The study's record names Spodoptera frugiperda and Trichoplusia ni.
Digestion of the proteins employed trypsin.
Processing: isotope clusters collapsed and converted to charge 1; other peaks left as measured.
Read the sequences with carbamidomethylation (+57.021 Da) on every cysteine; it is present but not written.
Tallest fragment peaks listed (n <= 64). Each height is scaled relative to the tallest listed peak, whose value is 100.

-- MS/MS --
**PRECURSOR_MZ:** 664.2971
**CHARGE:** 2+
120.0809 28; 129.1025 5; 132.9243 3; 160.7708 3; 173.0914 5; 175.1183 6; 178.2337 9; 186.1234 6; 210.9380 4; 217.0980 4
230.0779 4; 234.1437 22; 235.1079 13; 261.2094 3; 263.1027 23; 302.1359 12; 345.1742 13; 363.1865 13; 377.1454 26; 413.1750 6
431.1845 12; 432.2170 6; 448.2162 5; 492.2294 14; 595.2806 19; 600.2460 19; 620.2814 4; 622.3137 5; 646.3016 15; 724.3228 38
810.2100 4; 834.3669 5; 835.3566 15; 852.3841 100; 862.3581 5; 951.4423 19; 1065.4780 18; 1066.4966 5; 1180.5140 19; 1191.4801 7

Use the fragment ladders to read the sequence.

Precursor m/z 664.2971, charge 2+, neutral mass 1326.580 Da.

y series (read from the C-terminus; start 19.018, water plus a proton):
y1 175.1183: +156.1005 = R
y3 432.2170: +257.0987 = perhaps A + W, or C(+57.02) + P, or E + Q (order unknown)
y4 595.2806: +163.0636 = Y
y5 724.3228: +129.0422 = E
y6 852.3841: +128.0613 = Q
y7 951.4423: +99.0582 = V
y8 1065.4780: +114.0357 = N
y9 1180.5140: +115.0360 = D
MH+ minus the last y ion: 147.07 = F

b series, reading in from the N-terminus, initial value a proton (1.007):
b2 263.1027: +262.0954 = perhaps D + F, or M + M (order unknown)
b3 377.1454: +114.0427 = N

These steps get as far as FDNVQEY(257.0987 Da)R, leaving the gaps open.

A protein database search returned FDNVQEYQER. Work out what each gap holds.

QE weighs 257.101, for the gap of 257.0987.
Total: 1326.584 Da calculated, 1326.580 Da from the precursor.

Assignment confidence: 0.99
Assignments: 120.0809 = immonium F, 175.1183 = y1, 230.0779 = DN internal, 235.1079 = a2, 263.1027 = b2, 377.1454 = b3, 432.2170 = y3, 595.2806 = y4, 724.3228 = y5, 834.3669 = y6-H2O, 835.3566 = y6-NH3, 852.3841 = y6, 951.4423 = y7, 1065.4780 = y8, 1180.5140 = y9